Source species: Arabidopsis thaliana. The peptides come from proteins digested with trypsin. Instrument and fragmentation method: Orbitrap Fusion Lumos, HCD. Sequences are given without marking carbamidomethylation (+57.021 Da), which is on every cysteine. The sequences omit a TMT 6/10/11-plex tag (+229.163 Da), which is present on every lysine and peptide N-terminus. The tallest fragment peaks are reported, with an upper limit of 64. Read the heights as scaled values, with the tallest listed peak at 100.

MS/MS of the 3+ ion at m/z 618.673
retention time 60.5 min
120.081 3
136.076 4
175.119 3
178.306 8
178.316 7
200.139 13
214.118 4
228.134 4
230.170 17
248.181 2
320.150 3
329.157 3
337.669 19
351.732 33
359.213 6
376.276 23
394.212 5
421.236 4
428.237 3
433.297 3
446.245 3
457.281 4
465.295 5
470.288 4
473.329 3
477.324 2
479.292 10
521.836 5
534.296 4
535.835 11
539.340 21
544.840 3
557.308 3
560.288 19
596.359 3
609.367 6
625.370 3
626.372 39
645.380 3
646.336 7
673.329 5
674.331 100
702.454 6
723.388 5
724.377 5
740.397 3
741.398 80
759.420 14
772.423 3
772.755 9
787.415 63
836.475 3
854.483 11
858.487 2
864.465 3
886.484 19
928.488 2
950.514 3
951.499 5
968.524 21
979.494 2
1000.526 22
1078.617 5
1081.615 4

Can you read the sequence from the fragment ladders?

From precursor m/z 618.673 and charge 3+, the neutral mass comes to 1852.997 Da.

Start at 19.018 (water plus a proton) and follow the y series from the C-terminus:
y1 376.276: +357.258 = K(+229.16)
y2 539.340: +163.064 = Y
y3 626.372: +87.032 = S
y4 741.398: +115.026 = perhaps D
y5 854.483: +113.085 = L/I
y6 968.524: +114.041 = N
Gap between the last y ion and the whole peptide (MH+): 885.48 = a gap, left open

b-ion ladder, read starting at the N-terminus, from a single proton (1.007):
b1 359.213: +358.206 = E with the terminal +229.16
b2 446.245: +87.032 = S
b3 560.288: +114.043 = N
b4 674.331: +114.043 = N
b5 787.415: +113.084 = L/I
b6 886.484: +99.069 = V
b7 1000.526: +114.042 = N

From these steps alone: ESNNLVNL{115.026}SYK. L stands for leucine or isoleucine, which have the same mass.

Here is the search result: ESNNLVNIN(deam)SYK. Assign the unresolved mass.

115.026 Da is N(deam), whose residues add up to 115.027.
The whole peptide comes to 1852.994 Da, against 1852.997 measured.

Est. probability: 99%
Marked peaks: 136.076: imm Y | 200.139: int(NL-28) | 214.118: int(VN) | 228.134: int(NL) | 230.170: whole tag | 359.213: b1 | 376.276: y1 | 428.237: b2-18 | 446.245: b2 | 534.296: y7^2 | 539.340: y2 | 560.288: b3 | 626.372: y3 | 646.336: a4 | 674.331: b4 | 723.388: y4-18 | 724.377: y4-17 | 741.398: y4 | 759.420: a5 | 787.415: b5 | 836.475: y5-18 | 854.483: y5 | 858.487: a6 | 886.484: b6 | 950.514: y6-18 | 951.499: y6-17 | 968.524: y6 | 1000.526: b7